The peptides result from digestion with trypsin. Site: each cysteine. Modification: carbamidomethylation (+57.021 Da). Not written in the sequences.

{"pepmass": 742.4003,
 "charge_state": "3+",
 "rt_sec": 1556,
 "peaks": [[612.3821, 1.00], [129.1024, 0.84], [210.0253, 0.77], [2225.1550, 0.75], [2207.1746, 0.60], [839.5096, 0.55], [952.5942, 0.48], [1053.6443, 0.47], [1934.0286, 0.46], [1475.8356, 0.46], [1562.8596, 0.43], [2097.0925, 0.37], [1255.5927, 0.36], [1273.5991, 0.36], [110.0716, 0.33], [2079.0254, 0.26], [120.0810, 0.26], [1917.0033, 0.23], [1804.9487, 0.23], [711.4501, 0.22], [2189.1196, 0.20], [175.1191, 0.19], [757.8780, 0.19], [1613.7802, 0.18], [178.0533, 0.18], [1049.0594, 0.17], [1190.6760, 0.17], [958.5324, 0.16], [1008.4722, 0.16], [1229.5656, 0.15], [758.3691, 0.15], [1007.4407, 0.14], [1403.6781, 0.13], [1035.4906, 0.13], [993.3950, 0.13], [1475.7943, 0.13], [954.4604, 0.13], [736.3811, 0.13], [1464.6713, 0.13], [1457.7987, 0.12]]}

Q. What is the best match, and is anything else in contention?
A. {"KYEEISPSTHTLQVPIINR": "99%"}

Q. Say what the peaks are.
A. 175.1191: y1 +R | 612.3821: y5 | 711.4501: y6 +V | 839.5096: y7 +Q | 952.5942: y8 +L | 1053.6443: y9 +T | 1475.8356: y13 | 1562.8596: y14 +S | 1934.0286: y17 +EEI | 2097.0925: y18 +Y | 1049.0594: y18²⁺ | 1035.4906: b9 | 1273.5991: b11 +HT | 757.8780: b13²⁺ +LQ | 1917.0033: y17-NH3 | 1255.5927: b11-H2O | 110.0716: immonium H